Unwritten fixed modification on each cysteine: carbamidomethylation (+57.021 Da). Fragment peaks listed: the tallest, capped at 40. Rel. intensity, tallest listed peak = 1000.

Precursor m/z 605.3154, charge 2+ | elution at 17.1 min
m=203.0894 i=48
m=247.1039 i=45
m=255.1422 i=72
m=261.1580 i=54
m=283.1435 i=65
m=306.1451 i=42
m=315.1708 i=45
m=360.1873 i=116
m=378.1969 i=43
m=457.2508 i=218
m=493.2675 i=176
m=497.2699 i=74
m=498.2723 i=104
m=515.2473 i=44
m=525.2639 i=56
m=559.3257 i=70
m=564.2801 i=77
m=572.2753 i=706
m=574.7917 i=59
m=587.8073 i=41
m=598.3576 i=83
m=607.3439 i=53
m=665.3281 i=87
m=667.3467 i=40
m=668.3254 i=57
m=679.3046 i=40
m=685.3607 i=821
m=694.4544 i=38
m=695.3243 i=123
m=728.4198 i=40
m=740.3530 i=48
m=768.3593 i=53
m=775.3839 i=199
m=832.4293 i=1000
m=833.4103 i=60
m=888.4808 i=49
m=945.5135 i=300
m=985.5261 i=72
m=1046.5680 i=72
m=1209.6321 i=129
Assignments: 457.2508: y4; 572.2753: y5; 685.3607: y6; 832.4293: y7; 945.5135: y8; 1046.5680: y9; 378.1969: b3; 525.2639: b4; 255.1422: y2-NH3; 667.3467: y6-H2O; 668.3254: y6-NH3; 247.1039: b2-H2O; 360.1873: b3-H2O; 261.1580: IF internal
Call: YTIFIDNAPR [secure]
Formula: C56H84N14O16
Mass error: -2.3 ppm
Intensity explained: 65%
Bond coverage: 6 of 9
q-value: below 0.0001
Species: Saccharomyces cerevisiae
Precursor neutral mass: 1208.616 Da
Order taken from the database: N7-R10

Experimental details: The sample is from Saccharomyces cerevisiae. Recorded for this sample: strain: BY4741; material: isolated vacuoles; genotype: vps35 deletion; time: stationary phase. Proteolytic enzyme: trypsin. MS/MS acquired on timsTOF Pro.